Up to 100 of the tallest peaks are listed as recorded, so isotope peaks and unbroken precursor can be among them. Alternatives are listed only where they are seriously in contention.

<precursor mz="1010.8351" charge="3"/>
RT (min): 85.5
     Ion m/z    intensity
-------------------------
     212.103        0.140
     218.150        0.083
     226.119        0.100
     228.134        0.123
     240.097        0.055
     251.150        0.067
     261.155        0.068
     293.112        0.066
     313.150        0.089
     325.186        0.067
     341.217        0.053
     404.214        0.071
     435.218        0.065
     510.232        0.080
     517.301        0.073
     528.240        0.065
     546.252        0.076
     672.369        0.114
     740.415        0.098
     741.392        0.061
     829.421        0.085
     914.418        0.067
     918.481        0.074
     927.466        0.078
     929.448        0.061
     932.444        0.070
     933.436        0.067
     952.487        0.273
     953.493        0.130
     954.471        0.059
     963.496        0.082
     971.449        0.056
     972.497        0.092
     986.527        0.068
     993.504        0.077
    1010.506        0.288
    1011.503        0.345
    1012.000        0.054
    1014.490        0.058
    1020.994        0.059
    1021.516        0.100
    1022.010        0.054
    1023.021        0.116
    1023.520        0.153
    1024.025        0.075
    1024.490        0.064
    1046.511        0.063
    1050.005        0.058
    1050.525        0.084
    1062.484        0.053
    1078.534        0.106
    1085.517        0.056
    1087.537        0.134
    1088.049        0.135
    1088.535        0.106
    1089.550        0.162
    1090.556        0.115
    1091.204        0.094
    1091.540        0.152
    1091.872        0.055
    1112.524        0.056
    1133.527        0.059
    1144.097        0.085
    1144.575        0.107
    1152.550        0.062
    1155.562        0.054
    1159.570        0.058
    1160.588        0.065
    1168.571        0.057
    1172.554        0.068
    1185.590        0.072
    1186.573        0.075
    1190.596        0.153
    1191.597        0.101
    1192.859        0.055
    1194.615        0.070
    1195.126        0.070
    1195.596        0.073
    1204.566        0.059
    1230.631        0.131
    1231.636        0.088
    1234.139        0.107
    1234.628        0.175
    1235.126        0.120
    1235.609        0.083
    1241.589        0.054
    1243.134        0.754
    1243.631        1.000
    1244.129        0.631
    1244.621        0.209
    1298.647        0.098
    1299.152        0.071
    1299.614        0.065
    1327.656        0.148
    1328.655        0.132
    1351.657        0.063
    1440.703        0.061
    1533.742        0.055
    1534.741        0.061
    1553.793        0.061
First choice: VGSSSQPTLETFQDLLHTHPDAFYLAR (0.90)
Modifications: none | Error: -1.6 ppm | Explained intensity: 53% | Bonds covered: 11 of 26 | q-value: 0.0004 | Protein: Microspherule protein 1 (Mcrs1, Q99L90) | Location: 220-246 | Neutral mass: 3029.483 Da | Order not shown by the fragments: V1-Q6, L9-E10, F12-D14, P20-D21, A22-R27
Labelled peaks: 226.119 b3-H2O, 251.150 internal LH, 313.150 b4-H2O, 528.240 b6-H2O, 546.252 b6, 740.415 y6, 952.487 y8, 953.493 y8 13C, 963.496 y16-H2O^2, 972.497 y16^2, 1014.490 y17-NH3^2, 1023.021 y17^2, 1023.520 y17^2 13C, 1024.025 y17^2 13C2, 1078.534 y18-H2O^2, 1087.537 b11, 1088.535 b11 13C, 1089.550 y9, 1090.556 y9 13C, 1144.097 y19^2, 1172.554 b22-H2O^2, 1185.590 y20-H2O^2, 1190.596 y10, 1191.597 y10 13C, 1194.615 y20^2, 1195.126 y20^2 13C, 1234.139 y21-H2O^2, 1243.134 y21^2, 1243.631 y21^2 13C, 1244.129 y21^2 13C2, 1244.621 y21^2 13C3, 1298.647 y22-NH3^2, 1299.152 y22-NH3^2 13C, 1327.656 y11, 1328.655 y11 13C, 1553.793 y13

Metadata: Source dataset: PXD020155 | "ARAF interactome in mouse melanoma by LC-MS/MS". Species of origin: Mus musculus. Experimental condition: strain: NRAS-mutated mouse melanoma cells; material: cultured melanoma cells; medium: HAM F-12 with 10% fetal bovine serum; extract: anti-ARAF immunoprecipitation, on-bead tryptic digest. Cleaved with trypsin. Instrument: Q Exactive HF-X, HCD.